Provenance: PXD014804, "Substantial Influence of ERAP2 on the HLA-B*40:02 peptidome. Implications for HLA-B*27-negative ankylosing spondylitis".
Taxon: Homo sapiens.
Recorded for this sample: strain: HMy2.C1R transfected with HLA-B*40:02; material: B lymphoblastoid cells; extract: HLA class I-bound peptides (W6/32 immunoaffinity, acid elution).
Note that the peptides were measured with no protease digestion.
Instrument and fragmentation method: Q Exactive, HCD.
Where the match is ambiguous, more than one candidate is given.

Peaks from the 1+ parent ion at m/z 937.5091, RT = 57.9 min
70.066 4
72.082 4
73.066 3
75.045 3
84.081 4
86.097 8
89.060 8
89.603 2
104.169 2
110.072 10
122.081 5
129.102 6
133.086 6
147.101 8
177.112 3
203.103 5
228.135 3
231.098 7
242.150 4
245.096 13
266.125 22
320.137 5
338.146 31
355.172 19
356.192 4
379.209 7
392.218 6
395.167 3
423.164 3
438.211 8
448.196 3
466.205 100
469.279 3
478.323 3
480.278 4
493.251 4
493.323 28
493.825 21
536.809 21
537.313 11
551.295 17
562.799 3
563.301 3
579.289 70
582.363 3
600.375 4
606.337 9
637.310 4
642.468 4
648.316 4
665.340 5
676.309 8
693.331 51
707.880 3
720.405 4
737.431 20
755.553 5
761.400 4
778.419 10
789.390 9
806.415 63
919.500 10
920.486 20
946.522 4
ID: AEHQINLI
Estimated probability: 99%
Mods: none | Chemical formula: C41H68N12O13 | Calculated monoisotopic mass: 936.5029 Da | Error: -1.1 ppm | Intensity explained: 67% | Bonds covered: 6 of 7 | Protein match: Small ribosomal subunit protein eS12 (RPS12, P25398) | Residues: 70-77 | Protein's organism: Homo sapiens | Precursor neutral mass: 936.502 Da | Residues whose order the peaks leave open: A1-E2
Fragment ions: 600.38 = y5; 737.43 = y6; 338.15 = b3; 466.21 = b4; 579.29 = b5; 693.33 = b6; 806.42 = b7; 720.41 = y6-NH3; 448.20 = b4-H2O; 676.31 = b6-NH3; 789.39 = b7-NH3; 438.21 = a4; 551.30 = a5; 665.34 = a6; 778.42 = a7; 919.50 = parent-H2O; 920.49 = parent-NH3; 228.14 = int(IN); 242.15 = int(QI); 266.13 = int(HQ); 356.19 = int(QIN); 379.21 = int(HQI); 395.17 = int(EHQ); 469.28 = int(QINL); 493.25 = int(HQIN); 86.10 = Imm-L/I; 110.07 = Imm-H